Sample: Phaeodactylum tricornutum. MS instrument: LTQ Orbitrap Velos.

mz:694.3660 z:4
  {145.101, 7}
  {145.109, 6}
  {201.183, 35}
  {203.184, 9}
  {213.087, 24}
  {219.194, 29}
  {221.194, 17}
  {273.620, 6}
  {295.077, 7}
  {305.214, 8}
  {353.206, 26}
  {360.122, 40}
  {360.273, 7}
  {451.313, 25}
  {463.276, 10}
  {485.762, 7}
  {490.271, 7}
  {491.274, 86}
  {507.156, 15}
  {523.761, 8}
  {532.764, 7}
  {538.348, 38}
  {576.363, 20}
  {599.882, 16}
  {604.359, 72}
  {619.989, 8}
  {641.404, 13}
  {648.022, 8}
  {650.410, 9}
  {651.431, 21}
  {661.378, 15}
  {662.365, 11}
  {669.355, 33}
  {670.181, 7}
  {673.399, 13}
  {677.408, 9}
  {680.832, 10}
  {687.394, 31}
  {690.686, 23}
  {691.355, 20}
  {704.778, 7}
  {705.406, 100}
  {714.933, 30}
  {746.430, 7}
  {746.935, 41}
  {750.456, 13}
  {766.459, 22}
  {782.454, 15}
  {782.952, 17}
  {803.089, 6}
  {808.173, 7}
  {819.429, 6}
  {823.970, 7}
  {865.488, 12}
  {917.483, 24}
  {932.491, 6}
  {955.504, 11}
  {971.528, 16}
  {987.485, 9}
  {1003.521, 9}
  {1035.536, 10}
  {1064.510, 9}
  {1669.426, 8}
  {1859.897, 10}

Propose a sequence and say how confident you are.
1. [iTRAQ8plex]-GEITPDM[Oxidation]M[Oxidation]AFM[Oxidation]K[iTRAQ8plex]DLSK[iTRAQ8plex] - 98%

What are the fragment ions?
mz,ion
705.41,b4
491.27,b2
604.36,b3
746.94,y7++
360.12,PDM[Oxidation] internal
538.35,y2
687.39,b4-H2O
714.93,y7-CH4SO++
451.31,y1
213.09,PD internal
917.48,b6
690.69,y12+++
766.46,y4
651.43,y3
576.36,a3
782.95,y8++ isotope
599.88,y5++
782.45,y8++
507.16,PDM[Oxidation]M[Oxidation] internal
673.40,y6++
641.40,y6-CH4SO++
750.46,y8-CH4SO++
1035.54,y12++
463.28,a2
677.41,a4
1064.51,b7
1003.52,y12-CH4SO++
305.21,whole tag
619.99,y10+++
295.08,M[Oxidation]M[Oxidation] internal

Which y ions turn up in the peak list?
y1, y2, y3, y4, y5, y6, y7, y8, y10 and y12.

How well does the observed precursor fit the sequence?
Theoretical m/z = 694.3690, thus error = -4.3 ppm.

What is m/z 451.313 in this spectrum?
m/z 451.313 represents y1, namely the last residue (K), charge 1+.